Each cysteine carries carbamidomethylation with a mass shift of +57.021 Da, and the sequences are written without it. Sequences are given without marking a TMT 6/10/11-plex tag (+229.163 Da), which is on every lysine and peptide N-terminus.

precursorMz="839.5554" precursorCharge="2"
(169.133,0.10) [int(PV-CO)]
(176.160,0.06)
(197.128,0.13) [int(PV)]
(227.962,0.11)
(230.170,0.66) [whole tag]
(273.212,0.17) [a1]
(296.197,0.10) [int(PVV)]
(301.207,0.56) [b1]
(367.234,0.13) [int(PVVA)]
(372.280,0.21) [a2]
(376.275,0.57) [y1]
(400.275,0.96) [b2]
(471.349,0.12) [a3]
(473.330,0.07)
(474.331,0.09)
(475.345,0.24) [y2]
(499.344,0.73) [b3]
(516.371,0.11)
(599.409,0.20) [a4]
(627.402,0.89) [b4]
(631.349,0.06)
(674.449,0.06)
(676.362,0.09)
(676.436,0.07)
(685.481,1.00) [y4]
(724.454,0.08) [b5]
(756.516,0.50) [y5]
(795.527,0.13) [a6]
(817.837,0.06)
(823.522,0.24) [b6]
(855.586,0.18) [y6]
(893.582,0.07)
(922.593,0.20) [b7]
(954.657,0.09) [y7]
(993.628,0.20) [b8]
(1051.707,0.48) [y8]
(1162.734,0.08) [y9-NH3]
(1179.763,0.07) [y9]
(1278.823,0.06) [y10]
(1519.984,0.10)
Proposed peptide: AVVQPVVAPIVK
Est. probability: 99%
Precursor mass error: +0.2 ppm
Cleavages seen: 10 of 11
Measured neutral mass: 1677.096 Da
Stretches of unproven order: P9-I10

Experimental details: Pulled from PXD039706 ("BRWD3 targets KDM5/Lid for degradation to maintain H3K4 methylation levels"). Species of origin: Drosophila melanogaster. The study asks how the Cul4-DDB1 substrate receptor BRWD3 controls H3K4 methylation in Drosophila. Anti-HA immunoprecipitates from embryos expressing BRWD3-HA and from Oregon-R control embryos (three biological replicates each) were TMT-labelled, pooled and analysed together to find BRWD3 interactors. Recorded for this sample: material: embryos; time: 18-24 h after egg laying; extract: anti-HA immunoprecipitation; mixed conditions: BRWD3-HA IP and Oregon-R control IP, 3 replicates each. Cleaved with trypsin. Data were collected with HCD fragmentation on Orbitrap Fusion.